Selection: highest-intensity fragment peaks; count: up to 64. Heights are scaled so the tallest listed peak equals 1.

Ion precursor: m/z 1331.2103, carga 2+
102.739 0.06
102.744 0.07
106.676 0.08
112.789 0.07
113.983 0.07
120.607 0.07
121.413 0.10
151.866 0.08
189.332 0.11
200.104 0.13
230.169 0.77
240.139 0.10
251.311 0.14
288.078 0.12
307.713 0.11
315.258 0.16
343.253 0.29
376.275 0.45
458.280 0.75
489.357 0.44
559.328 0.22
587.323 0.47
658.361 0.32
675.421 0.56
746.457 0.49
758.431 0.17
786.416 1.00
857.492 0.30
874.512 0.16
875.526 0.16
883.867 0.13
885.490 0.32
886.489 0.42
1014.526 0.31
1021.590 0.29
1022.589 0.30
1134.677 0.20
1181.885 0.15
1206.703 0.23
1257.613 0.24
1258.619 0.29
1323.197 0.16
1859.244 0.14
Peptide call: (+229.16)-IDEAQVEQDAQALFQAGELK(+229.16)
Confidence in the match: 99%
Elemental formula: C111[13C]8H191N27[15N]2O39 | Calculated monoisotopic mass: 2660.4063 Da | Explained intensity: 75% | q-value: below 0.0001 | Observed mass: 2660.406 Da | Residues whose order the peaks leave open: Q8-D9, A10-A12, G17-E18
Ions assigned: 376.275 y1; 489.357 y2; 675.421 y4; 746.457 y5; 874.512 y6; 1021.590 y7; 1134.677 y8; 343.253 b1; 458.280 b2; 587.323 b3; 658.361 b4; 786.416 b5; 885.490 b6; 1014.526 b7; 1257.613 b9; 857.492 y6-17; 315.258 a1; 559.328 a3; 200.104 internal AQ; 230.169 intact tag; 1022.589 y7 M+1; 1258.619 b9 M+1

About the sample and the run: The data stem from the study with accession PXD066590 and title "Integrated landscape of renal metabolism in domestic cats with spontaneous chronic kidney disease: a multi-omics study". The sample was obtained from Felis catus. Recorded for this sample: material: kidney cortex. The peptides come from proteins digested with trypsin. MS instrument: Orbitrap Fusion Lumos.